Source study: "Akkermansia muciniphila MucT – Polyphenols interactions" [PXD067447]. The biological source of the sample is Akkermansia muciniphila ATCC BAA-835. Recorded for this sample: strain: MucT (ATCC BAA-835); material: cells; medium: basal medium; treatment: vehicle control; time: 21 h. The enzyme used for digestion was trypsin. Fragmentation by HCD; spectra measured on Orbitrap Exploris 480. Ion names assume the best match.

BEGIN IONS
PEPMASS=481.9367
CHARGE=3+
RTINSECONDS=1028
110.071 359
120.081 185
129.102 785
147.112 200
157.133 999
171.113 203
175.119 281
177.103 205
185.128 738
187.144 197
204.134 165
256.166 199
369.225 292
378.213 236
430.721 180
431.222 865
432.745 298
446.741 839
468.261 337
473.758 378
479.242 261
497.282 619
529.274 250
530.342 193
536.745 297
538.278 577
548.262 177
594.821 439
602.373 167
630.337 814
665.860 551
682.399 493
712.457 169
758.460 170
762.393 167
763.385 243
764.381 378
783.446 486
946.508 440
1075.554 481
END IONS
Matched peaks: a2 = 157.133, y1 = 175.119, b2 = 185.128, b3 = 256.166, y3 = 369.225, y9++ = 473.758, y5 = 497.282, y10-H2O++ = 529.274, y10++ = 538.278, y11++ = 594.821, y12++ = 630.337, y13++ = 665.860, y7 = 682.399, y8 = 783.446, y9 = 946.508, y10 = 1075.554
ID: LAAIEYTGKGAPPR
Assignment confidence: very high
PTMs: none
Chemical formula: C65H106N18O19
Residues the ladder does not order: G8-K9, G10-A11